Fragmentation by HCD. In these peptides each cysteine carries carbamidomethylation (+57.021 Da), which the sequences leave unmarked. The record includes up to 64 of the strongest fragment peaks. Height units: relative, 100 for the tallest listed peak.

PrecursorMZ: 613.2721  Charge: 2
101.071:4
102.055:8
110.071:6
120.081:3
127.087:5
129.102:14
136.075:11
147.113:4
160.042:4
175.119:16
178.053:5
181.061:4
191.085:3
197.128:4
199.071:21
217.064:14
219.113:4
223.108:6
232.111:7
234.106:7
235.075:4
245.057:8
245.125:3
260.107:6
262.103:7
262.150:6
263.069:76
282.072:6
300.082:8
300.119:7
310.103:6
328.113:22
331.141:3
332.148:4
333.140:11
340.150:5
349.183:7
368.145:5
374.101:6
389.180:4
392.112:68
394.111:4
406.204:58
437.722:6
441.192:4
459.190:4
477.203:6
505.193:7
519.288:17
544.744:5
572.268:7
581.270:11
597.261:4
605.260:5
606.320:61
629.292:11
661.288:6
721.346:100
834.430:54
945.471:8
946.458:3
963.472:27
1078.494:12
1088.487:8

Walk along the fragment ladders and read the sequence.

Neutral precursor mass: 1224.530 Da, from m/z 613.2721 at charge 2+.

Stepping through the y ions from the C-terminus, beginning from water plus a proton (19.018):
y1 175.119: +156.101 = R
y2 262.150: +87.031 = S
y3 349.183: +87.033 = S
y4 406.204: +57.021 = G
y5 519.288: +113.084 = L/I
y6 606.320: +87.032 = S
y7 721.346: +115.026 = D
y8 834.430: +113.084 = L/I
y9 963.472: +129.042 = E
y10 1078.494: +115.022 = D
Delta mass, final y ion to intact peptide (MH+): 147.04 = M(+15.99)

b series, read from the N-terminus, starting from a proton (1.007):
b2 263.069: +262.062 = a gap, perhaps D + M(+15.99), or M + M
b3 392.112: +129.043 = E
b4 505.193: +113.081 = L/I

Assigned peptide M(+15.99)DEIDSIGSSR, theoretical mass 1224.529 Da. The steps do not tell L from I, so the letters chosen there are not shown by the ladders.

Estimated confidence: 99%
Annotation: {"102.055": "immonium E", "175.119": "y1", "199.071": "b2-64", "235.075": "a2", "245.057": "b2-18", "245.125": "y2-17", "262.150": "y2", "263.069": "b2", "328.113": "b3-64", "349.183": "y3", "374.101": "b3-18", "389.180": "y4-17", "392.112": "b3", "406.204": "y4", "477.203": "a4", "505.193": "b4", "519.288": "y5", "581.270": "parent-64(2+)", "606.320": "y6", "721.346": "y7", "834.430": "y8", "963.472": "y9", "1078.494": "y10"}